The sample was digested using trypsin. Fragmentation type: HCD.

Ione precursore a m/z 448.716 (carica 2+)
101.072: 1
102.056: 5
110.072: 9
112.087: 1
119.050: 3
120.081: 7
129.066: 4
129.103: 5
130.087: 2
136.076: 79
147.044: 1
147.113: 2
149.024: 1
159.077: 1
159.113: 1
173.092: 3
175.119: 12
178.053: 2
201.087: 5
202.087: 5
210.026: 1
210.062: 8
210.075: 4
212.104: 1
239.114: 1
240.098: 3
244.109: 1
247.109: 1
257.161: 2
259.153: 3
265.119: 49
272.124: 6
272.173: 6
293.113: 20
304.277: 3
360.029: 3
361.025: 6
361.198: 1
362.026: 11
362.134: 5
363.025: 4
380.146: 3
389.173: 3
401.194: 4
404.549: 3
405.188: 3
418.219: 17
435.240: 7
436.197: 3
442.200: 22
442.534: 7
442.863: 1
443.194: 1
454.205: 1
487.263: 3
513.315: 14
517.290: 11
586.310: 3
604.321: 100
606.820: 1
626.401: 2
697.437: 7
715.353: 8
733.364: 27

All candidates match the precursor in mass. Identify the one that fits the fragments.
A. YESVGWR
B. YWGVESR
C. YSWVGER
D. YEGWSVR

A = YESVGWR.

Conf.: confident, 99%
Assignments: y1 = 175.119, y2 = 361.198, y3 = 418.219, y4 = 517.290, y5 = 604.321, y6 = 733.364, b2 = 293.113, b3 = 380.146, y3-NH3 = 401.194, y5-H2O = 586.310, y6-H2O = 715.353, b3-H2O = 362.134, a2 = 265.119, GW internal = 244.109, imm. E = 102.056, imm. R-NH3 = 112.087, imm. Y = 136.076